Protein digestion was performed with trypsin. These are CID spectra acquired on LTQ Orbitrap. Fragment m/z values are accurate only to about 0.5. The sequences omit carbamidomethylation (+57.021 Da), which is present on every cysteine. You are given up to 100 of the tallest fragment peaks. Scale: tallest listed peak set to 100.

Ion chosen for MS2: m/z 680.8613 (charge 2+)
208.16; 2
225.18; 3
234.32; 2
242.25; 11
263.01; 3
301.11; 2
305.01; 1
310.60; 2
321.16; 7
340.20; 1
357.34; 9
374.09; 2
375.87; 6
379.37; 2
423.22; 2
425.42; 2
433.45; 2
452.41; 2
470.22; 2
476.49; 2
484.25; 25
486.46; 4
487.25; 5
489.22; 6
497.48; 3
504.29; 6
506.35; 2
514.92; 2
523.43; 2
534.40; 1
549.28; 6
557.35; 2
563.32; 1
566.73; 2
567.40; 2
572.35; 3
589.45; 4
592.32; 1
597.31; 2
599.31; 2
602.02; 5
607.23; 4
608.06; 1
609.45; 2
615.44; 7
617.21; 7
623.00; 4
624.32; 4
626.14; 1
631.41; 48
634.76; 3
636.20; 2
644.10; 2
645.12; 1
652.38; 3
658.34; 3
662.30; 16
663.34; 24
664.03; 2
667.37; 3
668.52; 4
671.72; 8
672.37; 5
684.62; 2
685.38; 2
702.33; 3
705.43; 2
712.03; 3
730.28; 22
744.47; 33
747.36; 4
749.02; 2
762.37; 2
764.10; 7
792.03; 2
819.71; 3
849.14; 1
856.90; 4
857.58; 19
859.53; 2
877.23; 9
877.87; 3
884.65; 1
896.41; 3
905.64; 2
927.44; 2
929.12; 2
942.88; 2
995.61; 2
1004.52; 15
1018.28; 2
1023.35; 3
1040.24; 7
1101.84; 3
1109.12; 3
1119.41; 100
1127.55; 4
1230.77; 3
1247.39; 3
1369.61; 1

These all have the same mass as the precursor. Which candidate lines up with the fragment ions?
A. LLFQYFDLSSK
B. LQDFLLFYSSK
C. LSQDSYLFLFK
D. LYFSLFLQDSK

B, namely LQDFLLFYSSK.

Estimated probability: 99%
Fragment annotation: 321.16 y3; 484.25 y4; 631.41 y5; 744.47 y6; 857.58 y7; 1004.52 y8; 1119.41 y9; 242.25 b2; 357.34 b3; 504.29 b4; 617.21 b5; 730.28 b6; 877.23 b7; 1127.55 b9; 225.18 b2-NH3; 487.25 b4-NH3; 859.53 b7-H2O; 671.72 p-H2O++